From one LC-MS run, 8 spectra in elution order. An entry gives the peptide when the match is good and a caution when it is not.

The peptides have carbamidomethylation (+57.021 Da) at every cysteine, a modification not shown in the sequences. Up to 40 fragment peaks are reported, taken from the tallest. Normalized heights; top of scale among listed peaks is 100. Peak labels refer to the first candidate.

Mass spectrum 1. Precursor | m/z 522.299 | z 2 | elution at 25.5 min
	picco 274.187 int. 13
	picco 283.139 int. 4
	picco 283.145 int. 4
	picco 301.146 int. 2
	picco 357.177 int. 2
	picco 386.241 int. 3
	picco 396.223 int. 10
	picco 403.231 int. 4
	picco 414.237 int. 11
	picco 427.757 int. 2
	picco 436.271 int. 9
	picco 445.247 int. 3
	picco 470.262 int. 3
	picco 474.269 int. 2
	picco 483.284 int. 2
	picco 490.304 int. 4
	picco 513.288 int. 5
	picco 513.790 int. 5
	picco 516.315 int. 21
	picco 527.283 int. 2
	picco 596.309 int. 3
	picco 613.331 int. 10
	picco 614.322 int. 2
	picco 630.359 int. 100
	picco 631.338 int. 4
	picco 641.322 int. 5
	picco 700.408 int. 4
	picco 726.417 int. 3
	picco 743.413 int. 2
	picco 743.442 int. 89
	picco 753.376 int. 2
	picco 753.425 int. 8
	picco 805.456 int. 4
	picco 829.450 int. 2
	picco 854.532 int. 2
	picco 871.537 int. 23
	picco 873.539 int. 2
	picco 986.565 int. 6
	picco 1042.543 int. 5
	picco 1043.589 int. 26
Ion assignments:
m/z 274.187: y2
m/z 357.177: int. NEL
m/z 386.241: a4
m/z 396.223: b4-H2O
m/z 414.237: b4
m/z 513.288: precursor-H2O(2+)
m/z 513.790: precursor-NH3(2+)
m/z 516.315: y4
m/z 613.331: y5-NH3
m/z 630.359: y5
m/z 753.376: b7-NH3
m/z 1043.589: precursor
Possible identities:
1. IDKGNELVR [75%]

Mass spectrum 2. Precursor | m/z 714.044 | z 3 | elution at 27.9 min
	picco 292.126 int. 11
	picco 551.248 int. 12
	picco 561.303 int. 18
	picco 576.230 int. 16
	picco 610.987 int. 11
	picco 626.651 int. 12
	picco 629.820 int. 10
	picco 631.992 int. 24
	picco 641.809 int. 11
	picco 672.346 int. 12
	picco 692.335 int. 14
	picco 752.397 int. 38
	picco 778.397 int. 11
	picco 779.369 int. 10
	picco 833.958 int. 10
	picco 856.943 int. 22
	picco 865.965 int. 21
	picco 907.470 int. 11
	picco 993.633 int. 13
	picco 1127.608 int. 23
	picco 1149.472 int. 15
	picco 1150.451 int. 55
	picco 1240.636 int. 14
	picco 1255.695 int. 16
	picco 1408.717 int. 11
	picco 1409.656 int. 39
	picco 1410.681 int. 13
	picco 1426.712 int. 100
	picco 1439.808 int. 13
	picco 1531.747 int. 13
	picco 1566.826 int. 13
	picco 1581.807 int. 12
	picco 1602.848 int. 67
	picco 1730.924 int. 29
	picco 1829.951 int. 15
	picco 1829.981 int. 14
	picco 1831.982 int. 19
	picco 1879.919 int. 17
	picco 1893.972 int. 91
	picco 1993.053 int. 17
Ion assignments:
m/z 752.397: y13(2+)
m/z 833.958: y15-CH4SO(2+)
m/z 856.943: y15-H2O(2+)
m/z 865.965: y15(2+)
m/z 1127.608: y10
m/z 1255.695: y11
m/z 1602.848: y14
m/z 1730.924: y15
m/z 1829.981: y16-CH4SO
m/z 1893.972: y16
m/z 1993.053: y17
Possible identities:
1. FVYQVTM(+15.99)KPEVANKNDIK [90%]

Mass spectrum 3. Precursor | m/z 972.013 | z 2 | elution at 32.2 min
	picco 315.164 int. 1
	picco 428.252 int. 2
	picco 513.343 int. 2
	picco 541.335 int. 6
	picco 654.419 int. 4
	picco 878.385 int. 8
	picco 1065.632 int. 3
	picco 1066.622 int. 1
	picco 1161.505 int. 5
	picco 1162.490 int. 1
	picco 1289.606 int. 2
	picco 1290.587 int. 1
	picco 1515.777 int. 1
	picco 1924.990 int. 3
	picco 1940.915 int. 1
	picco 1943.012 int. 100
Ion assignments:
m/z 315.164: b3
m/z 428.252: b4
m/z 513.343: a5
m/z 541.335: b5
m/z 654.419: b6
m/z 878.385: y7
m/z 1065.632: b10
m/z 1161.505: y10
m/z 1289.606: y11
m/z 1515.777: y13
m/z 1943.012: precursor
Possible identities:
1. VSQLLIKPADPNCTVCK [90%]

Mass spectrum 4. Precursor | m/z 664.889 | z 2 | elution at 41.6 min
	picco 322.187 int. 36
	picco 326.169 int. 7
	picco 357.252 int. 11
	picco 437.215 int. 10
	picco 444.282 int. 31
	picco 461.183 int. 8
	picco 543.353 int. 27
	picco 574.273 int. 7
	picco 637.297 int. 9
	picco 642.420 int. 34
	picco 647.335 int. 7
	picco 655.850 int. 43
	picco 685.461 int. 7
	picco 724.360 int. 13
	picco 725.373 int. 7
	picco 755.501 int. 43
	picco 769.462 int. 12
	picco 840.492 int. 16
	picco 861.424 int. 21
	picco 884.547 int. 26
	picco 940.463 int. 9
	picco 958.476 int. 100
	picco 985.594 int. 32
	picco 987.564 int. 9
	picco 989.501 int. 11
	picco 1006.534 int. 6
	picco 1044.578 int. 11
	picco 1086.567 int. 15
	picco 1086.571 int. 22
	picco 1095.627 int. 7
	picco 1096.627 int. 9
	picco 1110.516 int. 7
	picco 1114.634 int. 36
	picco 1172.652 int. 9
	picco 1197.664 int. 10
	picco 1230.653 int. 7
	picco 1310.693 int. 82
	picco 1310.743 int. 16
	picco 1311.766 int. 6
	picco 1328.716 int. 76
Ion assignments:
m/z 326.169: b3-H2O
m/z 357.252: y3
m/z 444.282: y4
m/z 543.353: y5
m/z 574.273: b5
m/z 642.420: y6
m/z 755.501: y7
m/z 884.547: y8
m/z 985.594: y9
m/z 1096.627: y10-H2O
m/z 1114.634: y10
m/z 1197.664: y11-H2O
Possible identities:
1. LTETELVVSPLK [99%]

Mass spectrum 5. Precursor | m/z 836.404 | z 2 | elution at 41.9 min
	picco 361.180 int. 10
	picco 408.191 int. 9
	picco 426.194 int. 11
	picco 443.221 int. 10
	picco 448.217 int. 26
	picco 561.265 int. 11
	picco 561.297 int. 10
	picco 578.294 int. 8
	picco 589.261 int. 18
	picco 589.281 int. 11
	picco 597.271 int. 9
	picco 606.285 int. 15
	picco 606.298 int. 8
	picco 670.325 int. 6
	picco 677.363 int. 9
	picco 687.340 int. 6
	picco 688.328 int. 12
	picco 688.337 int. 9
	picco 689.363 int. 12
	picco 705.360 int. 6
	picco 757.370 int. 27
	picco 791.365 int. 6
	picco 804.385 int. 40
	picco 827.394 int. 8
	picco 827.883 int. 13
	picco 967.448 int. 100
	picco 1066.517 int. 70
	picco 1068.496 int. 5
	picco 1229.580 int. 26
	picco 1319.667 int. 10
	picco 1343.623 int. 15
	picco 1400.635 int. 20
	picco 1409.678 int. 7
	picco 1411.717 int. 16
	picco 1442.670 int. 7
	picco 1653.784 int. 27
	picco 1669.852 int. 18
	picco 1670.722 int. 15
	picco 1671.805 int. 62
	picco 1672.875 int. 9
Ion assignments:
m/z 361.180: y3
m/z 426.194: b5-NH3
m/z 443.221: b5
m/z 448.217: y4
m/z 561.297: y5
m/z 578.294: a6
m/z 589.261: b6-NH3
m/z 606.285: b6
m/z 677.363: a7
m/z 687.340: b7-H2O
m/z 688.328: b7-NH3
m/z 689.363: y6
m/z 705.360: b7
m/z 757.370: y13(2+)
m/z 804.385: y7
m/z 827.394: precursor-H2O(2+)
m/z 827.883: precursor-NH3(2+)
m/z 967.448: y8
m/z 1066.517: y9
m/z 1229.580: y10
m/z 1343.623: y11
m/z 1400.635: y12
m/z 1671.805: precursor
Possible identities:
1. ASLGNYVYDQISADR [99%]

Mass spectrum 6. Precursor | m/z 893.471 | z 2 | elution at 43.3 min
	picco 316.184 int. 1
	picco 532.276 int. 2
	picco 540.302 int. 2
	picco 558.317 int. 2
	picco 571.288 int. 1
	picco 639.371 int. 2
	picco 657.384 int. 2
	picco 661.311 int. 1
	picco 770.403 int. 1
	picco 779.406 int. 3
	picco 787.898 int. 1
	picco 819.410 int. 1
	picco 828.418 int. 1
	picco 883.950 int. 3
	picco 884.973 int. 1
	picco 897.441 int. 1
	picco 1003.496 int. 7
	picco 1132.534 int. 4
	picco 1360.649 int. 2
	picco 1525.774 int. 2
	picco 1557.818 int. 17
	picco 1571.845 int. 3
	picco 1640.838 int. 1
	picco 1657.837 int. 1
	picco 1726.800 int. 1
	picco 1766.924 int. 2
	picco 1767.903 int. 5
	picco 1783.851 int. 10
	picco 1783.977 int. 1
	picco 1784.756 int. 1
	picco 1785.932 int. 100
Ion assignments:
m/z 532.276: y5
m/z 661.311: y6
m/z 770.403: y13-H2O(2+)
m/z 779.406: y13(2+)
m/z 828.418: y14-NH3(2+)
m/z 897.441: y8
m/z 1525.774: b13
m/z 1557.818: y13
m/z 1785.932: precursor
Possible identities:
1. IDFRPFIHVEGVDNK [90%]

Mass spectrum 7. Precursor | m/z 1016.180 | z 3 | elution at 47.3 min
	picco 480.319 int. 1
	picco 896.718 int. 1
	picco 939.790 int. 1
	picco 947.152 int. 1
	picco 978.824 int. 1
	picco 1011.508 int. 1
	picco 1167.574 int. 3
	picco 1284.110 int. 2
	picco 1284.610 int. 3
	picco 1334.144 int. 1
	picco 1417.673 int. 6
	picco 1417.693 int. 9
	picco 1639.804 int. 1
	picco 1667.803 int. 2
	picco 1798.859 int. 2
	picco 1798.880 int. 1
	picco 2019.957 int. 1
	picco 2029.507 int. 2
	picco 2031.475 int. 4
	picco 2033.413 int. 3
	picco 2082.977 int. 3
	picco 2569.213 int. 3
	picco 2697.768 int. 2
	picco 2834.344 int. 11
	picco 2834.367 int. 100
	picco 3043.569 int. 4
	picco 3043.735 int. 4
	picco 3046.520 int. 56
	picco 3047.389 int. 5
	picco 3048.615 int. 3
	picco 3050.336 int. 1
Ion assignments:
m/z 480.319: b5
m/z 1167.574: y9
m/z 1284.110: y20(2+)
m/z 1284.610: y20(2+) 13C
m/z 1417.693: y23(2+)
m/z 1798.859: y14
m/z 2082.977: y16
m/z 2834.367: y23
m/z 3046.520: precursor
Possible identities:
1. IVPAVNQIEFHPGYWQPELTEYCKK [60%]

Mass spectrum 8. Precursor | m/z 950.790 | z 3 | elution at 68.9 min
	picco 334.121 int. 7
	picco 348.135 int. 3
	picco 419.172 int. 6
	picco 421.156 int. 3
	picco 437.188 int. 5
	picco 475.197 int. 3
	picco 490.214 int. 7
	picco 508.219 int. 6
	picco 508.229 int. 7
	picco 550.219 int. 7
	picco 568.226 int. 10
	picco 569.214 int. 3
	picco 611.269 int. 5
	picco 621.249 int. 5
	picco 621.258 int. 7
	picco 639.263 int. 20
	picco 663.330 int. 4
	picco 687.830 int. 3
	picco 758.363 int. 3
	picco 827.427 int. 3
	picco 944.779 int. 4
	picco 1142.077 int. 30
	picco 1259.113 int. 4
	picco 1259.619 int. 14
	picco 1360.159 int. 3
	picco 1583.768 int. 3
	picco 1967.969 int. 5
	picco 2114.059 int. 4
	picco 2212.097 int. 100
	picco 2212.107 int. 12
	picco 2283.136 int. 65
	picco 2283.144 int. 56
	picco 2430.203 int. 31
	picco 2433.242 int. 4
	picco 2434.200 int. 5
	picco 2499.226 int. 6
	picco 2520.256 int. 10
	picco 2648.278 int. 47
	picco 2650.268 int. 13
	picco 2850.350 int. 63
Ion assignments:
m/z 334.121: b3
m/z 421.156: b4
m/z 437.188: int. AMSF
m/z 550.219: b5-H2O
m/z 568.226: b5
m/z 611.269: a6
m/z 621.249: b6-H2O
m/z 639.263: b6
m/z 944.779: precursor-H2O(3+)
m/z 1142.077: y19(2+)
m/z 1259.113: y21(2+)
m/z 1360.159: y23(2+)
m/z 1967.969: y16
m/z 2212.097: y18
m/z 2283.136: y19
m/z 2430.203: y20
m/z 2499.226: y21-H2O
m/z 2648.278: y22
m/z 2850.350: precursor
Possible identities:
1. MAMSFAPFCLIQELHIEDENVVEK [90%]

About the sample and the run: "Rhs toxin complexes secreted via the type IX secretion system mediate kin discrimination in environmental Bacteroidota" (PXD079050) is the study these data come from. The origin of the sample is Chryseobacterium nematophagum. Sample conditions: material: culture supernatant (secreted proteins); time: overnight culture; extract: TCA precipitation. Protease: trypsin. Acquisition was done on timsTOF HT.